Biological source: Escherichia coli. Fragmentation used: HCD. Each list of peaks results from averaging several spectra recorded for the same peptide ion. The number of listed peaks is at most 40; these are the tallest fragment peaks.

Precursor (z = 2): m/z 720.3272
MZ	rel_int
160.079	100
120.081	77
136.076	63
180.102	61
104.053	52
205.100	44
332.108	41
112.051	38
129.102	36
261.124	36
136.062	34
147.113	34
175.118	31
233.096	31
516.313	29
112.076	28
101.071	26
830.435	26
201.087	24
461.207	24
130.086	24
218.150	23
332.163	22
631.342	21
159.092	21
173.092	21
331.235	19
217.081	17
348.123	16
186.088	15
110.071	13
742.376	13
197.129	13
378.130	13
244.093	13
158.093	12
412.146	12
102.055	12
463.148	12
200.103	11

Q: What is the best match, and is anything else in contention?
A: MTDDFAQDGQLAK (near certain)

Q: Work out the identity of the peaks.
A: 101.071 imm(Q), 104.053 imm(M), 120.081 imm(F), 129.102 y1-18, 130.086 y1-17, 147.113 y1, 205.100 a2, 218.150 y2, 233.096 b2, 331.235 y3, 332.108 int. TDD, 348.123 b3, 378.130 int. DDF, 463.148 b4, 516.313 y5, 631.342 y6, 742.376 y7-17, 830.435 y8

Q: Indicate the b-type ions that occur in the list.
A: b2, b3 and b4.